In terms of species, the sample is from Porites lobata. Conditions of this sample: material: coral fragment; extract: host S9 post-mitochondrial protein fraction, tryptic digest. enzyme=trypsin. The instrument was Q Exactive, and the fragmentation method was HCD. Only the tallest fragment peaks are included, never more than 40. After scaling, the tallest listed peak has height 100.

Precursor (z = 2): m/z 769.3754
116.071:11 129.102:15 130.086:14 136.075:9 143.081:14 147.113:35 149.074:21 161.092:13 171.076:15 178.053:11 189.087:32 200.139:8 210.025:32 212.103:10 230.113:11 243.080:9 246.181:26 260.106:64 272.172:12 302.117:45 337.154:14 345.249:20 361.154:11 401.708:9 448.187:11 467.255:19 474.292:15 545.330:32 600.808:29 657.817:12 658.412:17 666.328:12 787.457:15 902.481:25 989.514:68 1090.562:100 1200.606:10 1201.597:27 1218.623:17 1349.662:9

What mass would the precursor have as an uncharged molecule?
Taking the proton mass 1.00728 off the m/z and then multiplying by 2 gives 1536.736 Da.

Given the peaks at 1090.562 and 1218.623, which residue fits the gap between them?
Difference 128.061, in line with glutamine (Q) (residue mass 128.059).

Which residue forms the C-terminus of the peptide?
Lysine [K].

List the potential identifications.
STMQTSDEIAEVVK
Match confidence: 0.99
Alternatives: none in contention

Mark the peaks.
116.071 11 n/a
129.102 15 y1-H2O+
130.086 14 y1-NH3+
136.075 9 n/a
143.081 14 n/a
147.113 35 y1+
149.074 21 n/a
161.092 13 a2+
171.076 15 b2-H2O+
178.053 11 n/a
189.087 32 b2+
200.139 8 n/a
210.025 32 n/a
212.103 10 int QT-H2O
230.113 11 int QT
243.080 9 n/a
246.181 26 y2+
260.106 64 int MQ
272.172 12 n/a
302.117 45 b3-H2O+
337.154 14 n/a
345.249 20 y3+
361.154 11 int TMQ
401.708 9 n/a
448.187 11 b4+
467.255 19 n/a
474.292 15 y4+
545.330 32 y5+
600.808 29 y11-H2O++
657.817 12 n/a
658.412 17 y6+
666.328 12 y12-H2O++
787.457 15 y7+
902.481 25 y8+
989.514 68 y9+
1090.562 100 y10+
1200.606 10 y11-H2O+
1201.597 27 y11-NH3+
1218.623 17 y11+
1349.662 9 y12+

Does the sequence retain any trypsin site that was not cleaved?
No site was missed.

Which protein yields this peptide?
Uncharacterized protein (PLOB_00043882, A0ABN8PI87), residues 230 to 243.

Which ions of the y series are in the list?
y1, y2, y3, y4, y5, y6, y7, y8, y9, y10, y11 and y12.

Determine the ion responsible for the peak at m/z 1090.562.
m/z 1090.562 corresponds to y10+, i.e. the last 10 residues (TSDEIAEVVK), charge 1+.